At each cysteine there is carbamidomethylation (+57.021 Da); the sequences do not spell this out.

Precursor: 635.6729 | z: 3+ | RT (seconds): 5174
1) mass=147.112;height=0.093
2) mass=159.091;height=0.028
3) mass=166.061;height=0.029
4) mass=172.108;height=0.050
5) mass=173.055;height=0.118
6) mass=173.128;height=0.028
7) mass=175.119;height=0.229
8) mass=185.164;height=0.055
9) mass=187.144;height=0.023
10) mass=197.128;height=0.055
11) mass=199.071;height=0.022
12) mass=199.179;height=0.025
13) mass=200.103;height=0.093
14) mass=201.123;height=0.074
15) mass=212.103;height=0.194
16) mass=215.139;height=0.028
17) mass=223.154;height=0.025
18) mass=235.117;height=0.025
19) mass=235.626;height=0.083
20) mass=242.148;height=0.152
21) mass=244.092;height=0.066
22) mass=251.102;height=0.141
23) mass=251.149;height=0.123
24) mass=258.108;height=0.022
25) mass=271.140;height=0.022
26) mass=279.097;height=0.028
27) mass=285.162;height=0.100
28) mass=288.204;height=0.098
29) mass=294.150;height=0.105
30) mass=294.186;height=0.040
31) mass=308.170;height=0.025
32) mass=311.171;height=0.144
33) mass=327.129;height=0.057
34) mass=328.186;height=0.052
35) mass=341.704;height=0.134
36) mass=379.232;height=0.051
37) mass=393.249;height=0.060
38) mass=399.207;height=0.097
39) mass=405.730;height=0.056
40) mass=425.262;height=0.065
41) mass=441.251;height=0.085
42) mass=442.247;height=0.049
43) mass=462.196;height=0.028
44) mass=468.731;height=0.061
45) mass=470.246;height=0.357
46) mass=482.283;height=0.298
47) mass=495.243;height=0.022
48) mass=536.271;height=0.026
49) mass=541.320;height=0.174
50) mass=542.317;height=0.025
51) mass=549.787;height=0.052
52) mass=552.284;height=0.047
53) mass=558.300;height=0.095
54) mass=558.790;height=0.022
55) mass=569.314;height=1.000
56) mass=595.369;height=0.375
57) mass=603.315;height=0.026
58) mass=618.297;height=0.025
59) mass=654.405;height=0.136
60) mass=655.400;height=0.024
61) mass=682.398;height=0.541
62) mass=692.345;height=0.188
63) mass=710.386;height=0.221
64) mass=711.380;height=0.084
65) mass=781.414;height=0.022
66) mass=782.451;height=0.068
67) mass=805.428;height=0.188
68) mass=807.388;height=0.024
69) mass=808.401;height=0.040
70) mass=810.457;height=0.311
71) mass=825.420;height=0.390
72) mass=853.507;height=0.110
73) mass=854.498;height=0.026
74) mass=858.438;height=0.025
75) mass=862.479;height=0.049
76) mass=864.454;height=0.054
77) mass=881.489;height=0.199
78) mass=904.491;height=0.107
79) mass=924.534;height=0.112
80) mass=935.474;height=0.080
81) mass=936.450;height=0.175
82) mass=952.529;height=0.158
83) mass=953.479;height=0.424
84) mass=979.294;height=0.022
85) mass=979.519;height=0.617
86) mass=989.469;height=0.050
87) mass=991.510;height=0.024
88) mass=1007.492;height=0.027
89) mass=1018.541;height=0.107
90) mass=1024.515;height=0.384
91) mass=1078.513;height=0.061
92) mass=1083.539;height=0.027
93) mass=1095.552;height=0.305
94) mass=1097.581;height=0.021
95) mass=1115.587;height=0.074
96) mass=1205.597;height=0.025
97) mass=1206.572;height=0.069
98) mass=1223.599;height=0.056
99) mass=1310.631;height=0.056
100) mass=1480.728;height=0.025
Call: RQNAVLQAAQDDLGHLR (prob. 0.99)
Theoretical neutral mass: 1903.9977 Da | Precursor mass error: -0.4 ppm | Share of listed intensity explained: 67% | Bond coverage: 15 of 16 | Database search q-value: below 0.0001 | Protein: Rab GTPase-binding effector protein 1 (RABEP1, Q15276) | Organism: Homo sapiens | Precursor neutral mass: 1903.997 Da | Order not fixed by the main ion series: R1-Q2
Labelled peaks:
m/z 569.314: b5
m/z 682.398: b6
m/z 953.479: y8
m/z 825.420: y7
m/z 1024.515: y9
m/z 595.369: y5
m/z 470.246: b4
m/z 810.457: b7
m/z 1095.552: y10
m/z 482.283: y4
m/z 175.119: y1
m/z 710.386: y6
m/z 881.489: b8
m/z 936.450: y8-NH3
m/z 541.320: a5
m/z 952.529: b9
m/z 242.148: int. LQ
m/z 654.405: a6
m/z 341.704: b6 2+
m/z 251.149: int. HL
m/z 924.534: a9
m/z 285.162: b2
m/z 288.204: y2
m/z 399.207: b3
m/z 200.103: int. QA
m/z 441.251: b8 2+
m/z 235.626: b4 2+
m/z 935.474: y8-H2O
m/z 1206.572: y11-NH3
m/z 244.092: int. QD
m/z 425.262: y3
m/z 468.731: y8-NH3 2+
m/z 1078.513: y10-NH3
m/z 405.730: b7 2+
m/z 1310.631: b12
m/z 1223.599: y11
m/z 172.108: int. QA-CO
m/z 552.284: b5-NH3
m/z 808.401: y7-NH3
m/z 1007.492: y9-NH3
m/z 1480.728: b14
m/z 308.170: int. LGH
m/z 1205.597: y11-H2O
m/z 223.154: int. HL-CO
m/z 271.140: int. QAA

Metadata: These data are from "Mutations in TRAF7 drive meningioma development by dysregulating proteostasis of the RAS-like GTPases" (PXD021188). The origin of the sample is Homo sapiens. The sample: material: primary meningeal cells; extract: tryptic digest, total proteome. The peptides result from digestion with trypsin. Spectrometer: Q Exactive HF.